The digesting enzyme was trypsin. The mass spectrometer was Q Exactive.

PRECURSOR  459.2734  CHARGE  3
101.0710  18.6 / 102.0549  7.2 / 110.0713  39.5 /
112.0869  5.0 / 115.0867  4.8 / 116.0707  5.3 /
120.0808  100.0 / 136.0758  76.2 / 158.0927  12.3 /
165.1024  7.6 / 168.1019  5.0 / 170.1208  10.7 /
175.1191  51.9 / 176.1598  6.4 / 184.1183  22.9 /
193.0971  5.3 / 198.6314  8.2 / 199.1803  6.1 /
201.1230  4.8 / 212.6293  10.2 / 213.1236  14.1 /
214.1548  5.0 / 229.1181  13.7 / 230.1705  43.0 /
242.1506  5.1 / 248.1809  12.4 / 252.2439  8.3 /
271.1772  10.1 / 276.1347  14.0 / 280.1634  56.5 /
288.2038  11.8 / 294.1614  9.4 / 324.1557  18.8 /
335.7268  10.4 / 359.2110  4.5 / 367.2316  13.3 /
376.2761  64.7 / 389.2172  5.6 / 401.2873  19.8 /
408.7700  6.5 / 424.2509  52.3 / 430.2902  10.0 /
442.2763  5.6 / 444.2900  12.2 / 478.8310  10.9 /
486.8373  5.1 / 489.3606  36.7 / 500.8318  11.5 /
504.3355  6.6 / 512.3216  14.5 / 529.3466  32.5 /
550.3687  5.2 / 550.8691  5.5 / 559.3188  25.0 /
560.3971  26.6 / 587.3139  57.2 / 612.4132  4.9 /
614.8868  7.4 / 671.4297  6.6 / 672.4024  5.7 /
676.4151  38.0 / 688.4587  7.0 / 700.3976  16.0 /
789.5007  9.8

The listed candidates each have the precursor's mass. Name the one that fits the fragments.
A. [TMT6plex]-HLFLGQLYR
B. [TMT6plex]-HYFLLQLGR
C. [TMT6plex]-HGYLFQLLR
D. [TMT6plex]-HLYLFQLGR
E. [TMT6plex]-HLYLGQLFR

Which one? C, [TMT6plex]-HGYLFQLLR.

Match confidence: confident, 99%
Peak labels: F immonium (120.0808); Y immonium (136.0758); b3 (587.3139); b2 (424.2509); y1 (175.1191); intact tag (230.1705); H immonium (110.0713); y5 (676.4151); y4 (529.3466); a3 (559.3188); b1(2+) (184.1183); y3 (401.2873); Q immonium (101.0710); b4 (700.3976); y4-17 (512.3216); FQ internal (276.1347); b1 (367.2316); y1-17 (158.0927); y2 (288.2038); b2(2+) (212.6293); y2-17 (271.1772); y6 (789.5007); b3(2+) (294.1614); a4 (672.4024); LFQ internal (389.2172); QL internal (242.1506); R-17 immonium (112.0869); QL-28 internal (214.1548)